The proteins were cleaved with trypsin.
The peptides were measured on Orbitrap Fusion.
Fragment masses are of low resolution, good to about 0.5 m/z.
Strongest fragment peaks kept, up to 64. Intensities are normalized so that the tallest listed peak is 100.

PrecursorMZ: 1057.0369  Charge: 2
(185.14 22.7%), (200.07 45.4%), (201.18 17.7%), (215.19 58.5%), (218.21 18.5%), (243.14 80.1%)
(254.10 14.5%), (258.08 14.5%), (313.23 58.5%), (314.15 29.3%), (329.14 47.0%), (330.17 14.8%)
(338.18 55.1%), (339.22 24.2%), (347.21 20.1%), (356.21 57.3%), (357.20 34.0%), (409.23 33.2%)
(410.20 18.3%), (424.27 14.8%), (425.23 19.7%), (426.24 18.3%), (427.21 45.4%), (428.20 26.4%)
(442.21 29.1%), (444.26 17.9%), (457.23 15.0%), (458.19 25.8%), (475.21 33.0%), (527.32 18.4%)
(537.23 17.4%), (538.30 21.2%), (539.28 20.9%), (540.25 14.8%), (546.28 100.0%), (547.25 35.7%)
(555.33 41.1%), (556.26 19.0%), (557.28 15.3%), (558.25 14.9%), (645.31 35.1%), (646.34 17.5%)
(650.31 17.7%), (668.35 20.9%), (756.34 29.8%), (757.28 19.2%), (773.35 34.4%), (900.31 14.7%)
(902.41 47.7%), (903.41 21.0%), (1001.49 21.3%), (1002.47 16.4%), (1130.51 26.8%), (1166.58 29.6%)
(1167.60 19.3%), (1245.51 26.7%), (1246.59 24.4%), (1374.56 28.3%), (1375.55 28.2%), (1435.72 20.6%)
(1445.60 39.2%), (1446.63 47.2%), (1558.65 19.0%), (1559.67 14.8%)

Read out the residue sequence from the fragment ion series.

Neutral precursor mass: 2112.059 Da, from m/z 1057.0369 at charge 2+.

Start at 19.018 (water plus a proton) and follow the y series from the C-terminus:
y2 218.21: +199.19 = tentatively A + K/Q, order unknown
y3 347.21: +129.00 = E
y4 475.21: +128.00 = K/Q
y5 546.28: +71.07 = A
y6 645.31: +99.03 = V
y7 773.35: +128.04 = K/Q
y8 902.41: +129.06 = E
y9 1001.49: +99.08 = V
y10 1130.51: +129.02 = E
y11 1245.51: +115.00 = D
y12 1374.56: +129.05 = E
y13 1445.60: +71.04 = A
y14 1558.65: +113.05 = L/I
The gap from the last y ion to the whole peptide (MH+) is 554.42, which corresponds to a gap of unknown composition

Beginning at a proton (1.007), read the b ions from the N-terminus:
b2 243.14: +242.13 = tentatively E + L/I, or K/Q + N, order unknown
b3 356.21: +113.07 = L/I
b4 427.21: +71.00 = A
b5 555.33: +128.12 = K/Q
b6 668.35: +113.02 = L/I

Result: [242.13 Da]LA(K/Q)LAEDEVE(K/Q)VA(K/Q)E[199.19 Da], incomplete where a mass is shown. Any L could be I.

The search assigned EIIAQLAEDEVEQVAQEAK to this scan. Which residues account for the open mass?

EI weighs 242.127, for the gap of 242.13.
AK weighs 199.132, for the gap of 199.19.
Total: 2112.059 Da calculated, 2112.059 Da from the precursor.

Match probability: 0.99
Ions assigned: 200.07 -> y2-H2O, 215.19 -> a2, 218.21 -> y2, 243.14 -> b2, 329.14 -> y3-H2O, 338.18 -> b3-H2O, 347.21 -> y3, 356.21 -> b3, 409.23 -> b4-H2O, 427.21 -> b4, 457.23 -> y4-H2O, 458.19 -> y4-NH3, 475.21 -> y4, 527.32 -> a5, 537.23 -> b5-H2O, 538.30 -> b5-NH3, 546.28 -> y5, 547.25 -> y5 iso1, 555.33 -> b5, 556.26 -> b5 iso1, 645.31 -> y6, 646.34 -> y6 iso1, 650.31 -> b6-H2O, 668.35 -> b6, 756.34 -> y7-NH3, 773.35 -> y7, 902.41 -> y8, 903.41 -> y8 iso1, 1001.49 -> y9, 1002.47 -> y9 iso1, 1130.51 -> y10, 1245.51 -> y11, 1246.59 -> y11 iso1, 1374.56 -> y12, 1375.55 -> y12 iso1, 1445.60 -> y13, 1558.65 -> y14, 1559.67 -> y14 iso1